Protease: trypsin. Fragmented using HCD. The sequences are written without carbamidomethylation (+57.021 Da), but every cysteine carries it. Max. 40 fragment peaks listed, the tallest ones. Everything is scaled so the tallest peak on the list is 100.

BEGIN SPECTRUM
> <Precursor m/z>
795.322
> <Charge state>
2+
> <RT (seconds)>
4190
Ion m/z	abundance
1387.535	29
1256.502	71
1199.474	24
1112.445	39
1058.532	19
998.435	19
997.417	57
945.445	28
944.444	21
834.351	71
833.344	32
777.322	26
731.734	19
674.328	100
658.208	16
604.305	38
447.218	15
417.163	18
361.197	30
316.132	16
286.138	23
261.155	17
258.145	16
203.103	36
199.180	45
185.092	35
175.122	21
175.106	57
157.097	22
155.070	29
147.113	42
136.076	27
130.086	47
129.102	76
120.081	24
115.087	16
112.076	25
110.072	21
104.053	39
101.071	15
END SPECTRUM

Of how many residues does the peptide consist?
It has 13 residues.

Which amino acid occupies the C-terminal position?
That is arginine (R).

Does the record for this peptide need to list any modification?
No modifications to list.

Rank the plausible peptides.
TTMGSDYCPSEWR [very strong]

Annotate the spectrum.
Imm-M 104.053; Imm-Y 136.076; a2 175.106; y1 175.122; b2-H2O 185.092; b2 203.103; b3-H2O 316.132; y2 361.197; y5 674.328; y6 834.351; y7 997.417; y8 1112.445; y9 1199.474; y10 1256.502; y11 1387.535